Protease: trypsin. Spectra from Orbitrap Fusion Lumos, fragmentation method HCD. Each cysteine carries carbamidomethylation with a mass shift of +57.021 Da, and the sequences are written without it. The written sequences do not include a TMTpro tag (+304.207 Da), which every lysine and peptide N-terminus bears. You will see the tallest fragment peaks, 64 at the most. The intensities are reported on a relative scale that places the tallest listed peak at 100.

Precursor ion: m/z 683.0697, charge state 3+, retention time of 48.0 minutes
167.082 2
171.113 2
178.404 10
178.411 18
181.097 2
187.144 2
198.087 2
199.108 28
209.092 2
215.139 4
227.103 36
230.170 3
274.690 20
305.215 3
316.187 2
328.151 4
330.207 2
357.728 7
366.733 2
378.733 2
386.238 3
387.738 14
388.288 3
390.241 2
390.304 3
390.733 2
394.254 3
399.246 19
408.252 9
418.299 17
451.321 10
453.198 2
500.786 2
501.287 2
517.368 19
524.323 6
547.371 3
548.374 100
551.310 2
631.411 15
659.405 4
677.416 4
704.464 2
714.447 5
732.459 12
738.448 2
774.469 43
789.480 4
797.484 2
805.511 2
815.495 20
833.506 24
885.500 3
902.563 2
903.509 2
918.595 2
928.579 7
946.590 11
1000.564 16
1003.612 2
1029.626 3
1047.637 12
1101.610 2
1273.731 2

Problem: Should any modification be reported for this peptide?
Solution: Negative.

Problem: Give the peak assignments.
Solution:
548.374,y2
774.469,y4
227.103,int PE
199.108,int TP
833.506,b5
274.690,y2^2+
815.495,b5-18
517.368,b2
418.299,b1
1000.564,y6
631.411,b3
387.738,y4^2+
1047.637,b7
732.459,b4
946.590,b6
451.321,y1
928.579,b6-18
714.447,b4-18
328.151,int TPE
215.139,int TI
659.405,y3-18
677.416,y3
885.500,y5-18
1029.626,b7-18
305.215,tag ion
390.304,a1
378.733,y4-18^2+
918.595,a6
330.207,y3-18^2+
316.187,int TTI
551.310,y7^2+
209.092,int PE-18
501.287,y6^2+ isotope
805.511,a5
453.198,int PEPE
500.786,y6^2+
1101.610,y7
171.113,int TP-28
1273.731,b9
704.464,a4
903.509,y5
187.144,int TI-28
181.097,int TP-18

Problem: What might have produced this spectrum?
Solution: LVNTTITPEPEPK
Match probability: 99%
Other contenders: none